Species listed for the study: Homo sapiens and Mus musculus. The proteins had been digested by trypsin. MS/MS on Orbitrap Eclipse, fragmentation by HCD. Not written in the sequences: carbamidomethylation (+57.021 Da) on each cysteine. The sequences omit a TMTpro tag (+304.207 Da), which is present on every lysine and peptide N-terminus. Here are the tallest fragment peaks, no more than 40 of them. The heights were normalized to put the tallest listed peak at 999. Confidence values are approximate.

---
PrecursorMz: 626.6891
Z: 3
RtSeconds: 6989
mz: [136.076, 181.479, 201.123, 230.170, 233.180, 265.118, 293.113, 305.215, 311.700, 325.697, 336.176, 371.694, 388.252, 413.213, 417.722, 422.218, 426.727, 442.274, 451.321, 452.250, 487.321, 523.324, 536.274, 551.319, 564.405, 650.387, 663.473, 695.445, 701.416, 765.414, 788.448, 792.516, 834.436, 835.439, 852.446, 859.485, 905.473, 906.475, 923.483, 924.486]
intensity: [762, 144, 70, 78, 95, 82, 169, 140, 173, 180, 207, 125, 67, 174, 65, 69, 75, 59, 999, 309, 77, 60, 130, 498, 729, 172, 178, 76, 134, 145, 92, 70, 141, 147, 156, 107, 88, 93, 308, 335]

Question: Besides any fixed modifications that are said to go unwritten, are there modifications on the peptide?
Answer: Yes. What should be reported: oxidation on M1.

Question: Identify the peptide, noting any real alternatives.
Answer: M[+15.9949]VVDSAYEVIK (0.99)

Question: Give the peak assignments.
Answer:
immonium Y	136.076
internal YE-CO	265.118
internal YE	293.113
intact tag	305.215
y4-NH3²⁺	388.252
y1	451.321
b1	452.250
b2-CH4SO	487.321
a2	523.324
b2	551.319
y2	564.405
b3	650.387
y3	663.473
b4-CH4SO	701.416
b4	765.414
b5-CH4SO	788.448
y4	792.516
b5-H2O	834.436
b5-H2O 13C	835.439
b5	852.446
b6-CH4SO	859.485
b6-H2O	905.473
b6-H2O 13C	906.475
b6	923.483
b6 13C	924.486

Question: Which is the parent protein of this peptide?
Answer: L-lactate dehydrogenase B chain (Ldhb, P16125, Mus musculus), residues 234 to 244.